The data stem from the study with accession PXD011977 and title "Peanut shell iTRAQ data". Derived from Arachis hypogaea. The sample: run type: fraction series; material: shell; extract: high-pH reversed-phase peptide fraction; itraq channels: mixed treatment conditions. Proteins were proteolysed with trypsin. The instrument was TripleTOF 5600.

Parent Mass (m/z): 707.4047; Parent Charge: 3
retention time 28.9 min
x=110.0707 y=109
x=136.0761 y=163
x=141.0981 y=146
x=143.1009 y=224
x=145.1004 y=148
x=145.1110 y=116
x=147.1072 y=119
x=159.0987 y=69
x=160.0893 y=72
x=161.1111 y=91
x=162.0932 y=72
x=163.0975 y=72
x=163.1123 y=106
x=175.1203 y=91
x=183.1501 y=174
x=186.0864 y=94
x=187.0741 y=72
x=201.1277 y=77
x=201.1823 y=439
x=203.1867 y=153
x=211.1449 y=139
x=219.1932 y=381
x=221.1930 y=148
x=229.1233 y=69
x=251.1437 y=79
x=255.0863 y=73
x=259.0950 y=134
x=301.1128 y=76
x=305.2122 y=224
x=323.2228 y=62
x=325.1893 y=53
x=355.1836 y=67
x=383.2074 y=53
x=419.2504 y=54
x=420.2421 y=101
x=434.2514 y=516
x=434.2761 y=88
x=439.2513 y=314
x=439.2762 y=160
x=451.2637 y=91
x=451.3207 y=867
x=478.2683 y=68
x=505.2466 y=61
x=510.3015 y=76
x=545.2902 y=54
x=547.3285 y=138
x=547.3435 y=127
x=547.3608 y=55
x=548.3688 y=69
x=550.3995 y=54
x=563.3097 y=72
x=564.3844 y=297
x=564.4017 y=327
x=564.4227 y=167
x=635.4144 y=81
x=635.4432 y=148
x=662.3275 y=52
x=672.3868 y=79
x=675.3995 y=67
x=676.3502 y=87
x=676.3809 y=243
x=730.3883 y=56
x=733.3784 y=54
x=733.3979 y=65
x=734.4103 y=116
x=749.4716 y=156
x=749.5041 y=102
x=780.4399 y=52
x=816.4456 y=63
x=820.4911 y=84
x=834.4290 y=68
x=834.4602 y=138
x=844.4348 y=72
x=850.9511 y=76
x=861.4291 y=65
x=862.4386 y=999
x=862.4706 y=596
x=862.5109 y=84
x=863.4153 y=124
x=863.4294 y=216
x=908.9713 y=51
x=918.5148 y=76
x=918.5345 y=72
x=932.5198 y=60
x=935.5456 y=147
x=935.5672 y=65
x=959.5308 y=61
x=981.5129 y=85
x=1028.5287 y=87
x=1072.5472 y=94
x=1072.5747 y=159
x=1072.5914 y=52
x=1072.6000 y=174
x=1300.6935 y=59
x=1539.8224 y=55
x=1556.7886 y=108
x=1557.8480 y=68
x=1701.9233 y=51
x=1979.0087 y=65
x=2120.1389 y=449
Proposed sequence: [iTRAQ8plex]-EIEGEPLLDANALK[iTRAQ8plex]
Estimated confidence: 99%
Matched intensity: 34% | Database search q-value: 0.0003 | Precursor neutral mass: 2119.192 Da | Order taken from the database: P6-L7
Interpreted peaks:
301.1128: internal DAN
305.2122: whole tag
434.2514: b1
439.2513: internal PLLD
451.3207: y1
547.3435: b2
564.4017: y2
635.4432: y3
676.3809: b3
733.3979: b4
749.4716: y4
844.4348: b5-H2O
862.4386: b5
918.5148: y6-NH3
935.5456: y6
1072.5747: b7
1300.6935: b9
1556.7886: b12